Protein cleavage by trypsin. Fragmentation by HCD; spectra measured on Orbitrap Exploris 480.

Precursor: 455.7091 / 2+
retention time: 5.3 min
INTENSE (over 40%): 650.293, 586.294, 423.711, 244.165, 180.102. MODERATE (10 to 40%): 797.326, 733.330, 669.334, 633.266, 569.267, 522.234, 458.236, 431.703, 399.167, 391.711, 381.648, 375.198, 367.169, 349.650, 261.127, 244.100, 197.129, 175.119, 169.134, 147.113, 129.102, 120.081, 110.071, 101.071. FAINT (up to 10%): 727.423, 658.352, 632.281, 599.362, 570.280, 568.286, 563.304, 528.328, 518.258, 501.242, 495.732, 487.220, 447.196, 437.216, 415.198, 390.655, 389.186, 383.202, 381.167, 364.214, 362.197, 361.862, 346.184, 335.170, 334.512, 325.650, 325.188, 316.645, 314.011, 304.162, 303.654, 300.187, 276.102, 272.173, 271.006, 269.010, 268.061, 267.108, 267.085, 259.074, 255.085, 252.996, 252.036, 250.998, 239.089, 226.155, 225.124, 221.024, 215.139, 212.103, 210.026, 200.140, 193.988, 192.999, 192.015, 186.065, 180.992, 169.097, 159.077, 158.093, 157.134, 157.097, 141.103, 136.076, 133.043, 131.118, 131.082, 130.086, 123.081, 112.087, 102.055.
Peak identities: y1 +R 175.119, y2 +E 304.162, y3 +A 375.198, y4 +M(ox) 522.234, y5 +Q 650.293, y5²⁺ 325.650, y6 +M(ox) 797.326, y6²⁺ 399.167, b2 +LM(ox) 261.127, b3 +Q 389.186, y1-NH3 158.093, y4-CH4SO 458.236, y5-CH4SO 586.294, y5-H2O 632.281, y5-NH3 633.266, y5-H2O²⁺ 316.645, y6-CH4SO 733.330, y6-CH4SO²⁺ 367.169, y6-NH3²⁺ 390.655, b2-CH4SO 197.129, b3-CH4SO 325.188, parent-CH4SO²⁺ 423.711, parent-NH3²⁺ 447.196, immonium Q 101.071, immonium E 102.055, immonium R-NH3 112.087
Best match: LM(ox)QM(ox)AER
How sure: secure
Elemental formula: C35H63N11O13S2 | Theoretical neutral mass: 909.4048 Da | Share of listed intensity explained: 48% | Residues the ladder does not order: none